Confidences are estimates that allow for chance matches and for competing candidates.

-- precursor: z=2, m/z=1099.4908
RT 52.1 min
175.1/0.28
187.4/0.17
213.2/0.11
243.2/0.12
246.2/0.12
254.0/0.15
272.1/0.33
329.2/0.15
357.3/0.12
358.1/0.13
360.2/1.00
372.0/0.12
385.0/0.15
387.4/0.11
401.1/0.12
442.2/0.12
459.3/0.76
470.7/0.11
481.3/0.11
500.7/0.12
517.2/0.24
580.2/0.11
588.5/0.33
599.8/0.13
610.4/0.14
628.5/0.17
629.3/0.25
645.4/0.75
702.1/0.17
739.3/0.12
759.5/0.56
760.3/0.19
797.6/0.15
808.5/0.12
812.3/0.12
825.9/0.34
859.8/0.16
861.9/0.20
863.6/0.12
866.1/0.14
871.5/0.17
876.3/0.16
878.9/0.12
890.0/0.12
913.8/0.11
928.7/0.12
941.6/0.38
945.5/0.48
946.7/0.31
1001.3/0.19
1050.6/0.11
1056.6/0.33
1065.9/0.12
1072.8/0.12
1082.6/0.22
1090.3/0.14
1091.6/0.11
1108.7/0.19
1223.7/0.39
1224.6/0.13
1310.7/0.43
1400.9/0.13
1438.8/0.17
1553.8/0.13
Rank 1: TSTLNQDQSDYWNGEVGQR (high)
PTMs: none
Monoisotopic mass: 2196.9672 Da
Precursor mass error: -0.1 ppm
Intensity explained: 49%
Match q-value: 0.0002
Measured neutral mass: 2196.967 Da
Fragment ions:
- 175.1: y1
- 360.2: y3
- 459.3: y4
- 588.5: y5
- 759.5: y7
- 945.5: y8
- 1108.7: y9
- 1223.7: y10
- 1310.7: y11
- 1438.8: y12
- 517.2: b5
- 272.1: b3-H2O
- 871.5: b8-NH3
- 628.5: b6-NH3 or y6-NH3
- 645.4: y6 or b6
- 1553.8: y13 or b13
- 946.7: y8 13C
- 1224.6: y10 13C

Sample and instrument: The specimen is from Methylorubrum extorquens PA1. Sample conditions: strain: PA1; material: bacterial cells. Protease: trypsin. Fragmentation by HCD; spectra measured on Orbitrap Fusion. Expect fragment mass errors of up to 0.5 m/z.